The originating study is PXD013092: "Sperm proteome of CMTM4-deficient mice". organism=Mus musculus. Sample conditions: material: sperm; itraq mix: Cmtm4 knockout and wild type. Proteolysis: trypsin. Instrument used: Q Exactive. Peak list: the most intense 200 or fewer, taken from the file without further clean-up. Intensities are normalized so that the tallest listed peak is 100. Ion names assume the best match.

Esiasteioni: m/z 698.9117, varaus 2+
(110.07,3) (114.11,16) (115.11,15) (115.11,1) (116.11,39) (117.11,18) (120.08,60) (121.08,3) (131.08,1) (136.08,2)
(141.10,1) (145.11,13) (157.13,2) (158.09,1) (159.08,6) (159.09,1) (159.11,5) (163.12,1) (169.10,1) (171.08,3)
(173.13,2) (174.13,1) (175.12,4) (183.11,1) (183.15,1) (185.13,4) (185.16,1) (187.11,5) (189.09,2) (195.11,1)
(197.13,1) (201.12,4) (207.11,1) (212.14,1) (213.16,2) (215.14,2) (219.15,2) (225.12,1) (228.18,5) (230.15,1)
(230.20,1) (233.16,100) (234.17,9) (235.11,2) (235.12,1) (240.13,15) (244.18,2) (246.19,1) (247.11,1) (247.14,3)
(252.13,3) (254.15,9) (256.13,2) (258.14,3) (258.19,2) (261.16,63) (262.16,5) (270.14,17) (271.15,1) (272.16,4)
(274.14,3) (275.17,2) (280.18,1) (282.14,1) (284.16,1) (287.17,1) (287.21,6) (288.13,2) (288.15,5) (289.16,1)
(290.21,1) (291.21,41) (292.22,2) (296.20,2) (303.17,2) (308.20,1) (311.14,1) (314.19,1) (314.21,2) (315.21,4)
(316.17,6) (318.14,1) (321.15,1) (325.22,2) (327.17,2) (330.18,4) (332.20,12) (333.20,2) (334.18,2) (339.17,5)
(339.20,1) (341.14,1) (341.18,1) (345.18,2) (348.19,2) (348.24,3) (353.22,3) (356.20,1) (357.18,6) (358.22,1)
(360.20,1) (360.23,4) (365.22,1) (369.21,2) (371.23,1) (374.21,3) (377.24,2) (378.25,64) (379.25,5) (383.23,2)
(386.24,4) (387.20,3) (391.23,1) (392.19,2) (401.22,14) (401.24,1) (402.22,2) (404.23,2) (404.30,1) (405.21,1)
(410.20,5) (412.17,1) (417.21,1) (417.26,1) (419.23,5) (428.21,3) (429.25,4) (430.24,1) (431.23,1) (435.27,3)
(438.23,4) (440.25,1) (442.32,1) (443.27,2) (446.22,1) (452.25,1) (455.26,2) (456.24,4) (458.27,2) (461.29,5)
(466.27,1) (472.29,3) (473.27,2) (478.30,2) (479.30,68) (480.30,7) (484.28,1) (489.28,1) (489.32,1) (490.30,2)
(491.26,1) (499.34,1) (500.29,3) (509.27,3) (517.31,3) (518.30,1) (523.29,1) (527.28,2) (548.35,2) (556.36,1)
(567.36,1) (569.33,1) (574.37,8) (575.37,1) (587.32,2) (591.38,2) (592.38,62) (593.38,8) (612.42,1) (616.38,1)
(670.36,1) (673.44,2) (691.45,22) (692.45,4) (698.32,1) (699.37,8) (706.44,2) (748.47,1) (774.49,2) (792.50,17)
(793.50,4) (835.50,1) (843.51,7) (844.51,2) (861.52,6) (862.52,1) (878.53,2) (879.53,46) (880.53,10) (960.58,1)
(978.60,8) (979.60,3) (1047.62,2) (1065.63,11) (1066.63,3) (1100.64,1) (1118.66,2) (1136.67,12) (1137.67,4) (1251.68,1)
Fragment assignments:
tag reporter	114.11
tag reporter	115.11
tag reporter	115.11
tag reporter	116.11
tag reporter	117.11
immonium F	120.08
immonium F iso1	121.08
internal AS-CO	131.08
tag ion	145.11
internal LA-CO	157.13
internal AS	159.08
internal SV-CO	159.11
internal SV-H2O	169.10
internal ST-H2O	171.08
internal TV-CO	173.13
internal TV-H2O	183.11
internal LA	185.13
internal VL-CO	185.16
internal SV	187.11
internal ST	189.09
internal LT-H2O	197.13
internal TV	201.12
internal VL	213.16
internal LT	215.14
a2	233.16
a2 iso1	234.17
internal ASV-H2O	240.13
internal LAS-H2O	254.15
internal SVS-H2O	256.13
internal ASV	258.14
b2	261.16
b2 iso1	262.16
internal VST-H2O	270.14
internal VST-H2O iso1	271.15
internal LAS	272.16
internal SVS	274.14
internal VST	288.15
internal VST iso1	289.16
y1	291.21
y1 iso1	292.22
internal TVL-H2O	296.20
b3-H2O	314.19
internal TVL	314.21
b3	332.20
b3 iso1	333.20
internal ASVS	345.18
y2-H2O	360.23
internal LASV	371.23
y2	378.25
y2 iso1	379.25
a4	391.23
b4-H2O	401.22
internal STVL	401.24
b4-H2O iso1	402.22
b4	419.23
y3-H2O	461.29
y3	479.30
y3 iso1	480.30
a5	490.30
b5-H2O	500.29
b5	518.30
y4-H2O	574.37
y4-H2O iso1	575.37
b6-H2O	587.32
y4	592.38
y4 iso1	593.38
y11-H2O++	616.38
y5-H2O	673.44
y5	691.45
y5 iso1	692.45
y6-H2O	774.49
y6	792.50
y6 iso1	793.50
y7-H2O	861.52
y7-H2O iso1	862.52
y7	879.53
y7 iso1	880.53
y8-H2O	960.58
y8	978.60
y8 iso1	979.60
y9-H2O	1047.62
y9	1065.63
y9 iso1	1066.63
y10-H2O	1118.66
y10	1136.67
y10 iso1	1137.67
Match: FLASVSTVLTSK(itraq4)
How sure: about even, 50%
Runners-up: FIASVSTVLTSK(itraq4), about even, 50%
Leucine and isoleucine cannot be told apart here.
Neutral mass: 1395.809 Da